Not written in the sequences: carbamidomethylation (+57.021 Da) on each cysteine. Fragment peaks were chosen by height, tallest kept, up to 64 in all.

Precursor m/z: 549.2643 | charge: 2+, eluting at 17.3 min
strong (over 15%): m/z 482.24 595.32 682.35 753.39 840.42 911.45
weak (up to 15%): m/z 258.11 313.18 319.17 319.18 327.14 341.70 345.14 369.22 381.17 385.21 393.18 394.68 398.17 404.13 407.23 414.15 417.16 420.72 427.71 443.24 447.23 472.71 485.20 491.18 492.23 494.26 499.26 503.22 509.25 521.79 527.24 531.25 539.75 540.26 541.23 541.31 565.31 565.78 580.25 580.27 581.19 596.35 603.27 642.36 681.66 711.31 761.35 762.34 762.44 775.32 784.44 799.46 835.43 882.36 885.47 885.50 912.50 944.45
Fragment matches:
  258.11 b3
  319.17 y3
  327.14 b4-H2O
  345.14 b4
  420.72 y8^2
  447.23 y9-H2O^2
  482.24 y4
  485.20 b6-H2O
  503.22 b6
  540.26 parent-H2O^2
  595.32 y5
  753.39 y7
  761.35 b8-H2O
  840.42 y8
  911.45 y9
Sequence: DAASSAIYGSR (confidence 65%); else DASAASLYGSR (confidence 15%)
More than one sequence is compatible with the scan.
Measured neutral mass: 1096.514 Da

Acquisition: Protein cleavage by trypsin. Which instrument? timsTOF Pro.